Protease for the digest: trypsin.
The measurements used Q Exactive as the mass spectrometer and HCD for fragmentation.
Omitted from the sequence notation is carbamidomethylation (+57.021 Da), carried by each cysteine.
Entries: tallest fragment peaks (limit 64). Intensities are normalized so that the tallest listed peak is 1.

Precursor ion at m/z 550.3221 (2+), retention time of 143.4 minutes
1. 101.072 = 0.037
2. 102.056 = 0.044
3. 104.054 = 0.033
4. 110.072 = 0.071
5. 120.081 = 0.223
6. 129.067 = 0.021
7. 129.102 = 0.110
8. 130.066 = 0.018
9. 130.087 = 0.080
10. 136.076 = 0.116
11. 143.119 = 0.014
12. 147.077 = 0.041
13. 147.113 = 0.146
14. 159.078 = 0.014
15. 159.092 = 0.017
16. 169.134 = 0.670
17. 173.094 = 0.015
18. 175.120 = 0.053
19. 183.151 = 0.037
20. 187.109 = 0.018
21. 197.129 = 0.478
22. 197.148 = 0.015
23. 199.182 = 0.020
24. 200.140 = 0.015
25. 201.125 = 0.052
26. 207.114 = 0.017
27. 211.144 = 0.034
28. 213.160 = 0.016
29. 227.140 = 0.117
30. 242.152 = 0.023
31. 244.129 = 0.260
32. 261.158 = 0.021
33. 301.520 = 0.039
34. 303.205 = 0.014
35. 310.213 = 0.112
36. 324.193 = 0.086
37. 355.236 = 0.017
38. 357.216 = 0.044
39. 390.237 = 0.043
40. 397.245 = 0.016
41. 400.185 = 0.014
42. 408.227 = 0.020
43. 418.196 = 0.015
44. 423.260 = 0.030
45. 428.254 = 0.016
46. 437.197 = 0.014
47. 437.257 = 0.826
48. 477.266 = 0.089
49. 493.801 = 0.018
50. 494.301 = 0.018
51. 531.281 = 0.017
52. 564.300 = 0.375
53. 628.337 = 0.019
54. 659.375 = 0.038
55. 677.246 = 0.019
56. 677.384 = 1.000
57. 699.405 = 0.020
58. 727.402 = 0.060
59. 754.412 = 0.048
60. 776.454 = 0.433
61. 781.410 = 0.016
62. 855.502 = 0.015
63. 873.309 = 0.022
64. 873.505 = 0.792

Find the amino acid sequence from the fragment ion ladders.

Neutral precursor mass: 1098.630 Da, from m/z 550.3221 at charge 2+.

Stepping through the y ions from the C-terminus, beginning from water plus a proton (19.018):
y1 147.113: +128.095 = K
y(n) 303.205: +156.092 = a gap, perhaps R, or G + V
y(n) 390.237: +87.032 = S
y(n) 477.266: +87.029 = S
y(n) 564.300: +87.034 = S
y(n) 677.384: +113.084 = L/I
y(n) 776.454: +99.070 = V
y(n) 873.505: +97.051 = P
Whole peptide (MH+) minus the last y ion: 226.13 = a gap (residues unknown)

Starting from a proton (1.007), the b series reads from the N-terminus:
b(n) 227.140: +226.133 = a gap (residues unknown)
b(n) 324.193: +97.053 = P
b(n) 423.260: +99.067 = V

Sequence with mass gaps: [gap 226.133]PVLSSS[gap 156.092]K. Each L may be isoleucine.

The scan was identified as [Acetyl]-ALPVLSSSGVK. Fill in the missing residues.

226.133: [Acetyl]-AL, 226.132 by calculation
156.092: GV, 156.090 by calculation
The whole peptide comes to 1098.628 Da, against 1098.630 measured.

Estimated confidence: firm, 99%
Interpreted peaks:
mz,ion
147.113,y1
303.205,y3
390.237,y4
477.266,y5
564.300,y6
677.384,y7
776.454,y8
873.505,y9
437.257,y9++
493.801,y10++
227.140,b2
324.193,b3
423.260,b4
129.102,y1-H2O
130.087,y1-NH3
659.375,y7-H2O
855.502,y9-H2O
428.254,y9-H2O++
169.134,int. PV-CO
183.151,int. LP-CO
197.129,int. PV
201.125,int. LS
211.144,int. LP
213.160,int. VL
244.129,int. SGV
310.213,int. LPV
397.245,int. PVLS
494.301,y10++ iso1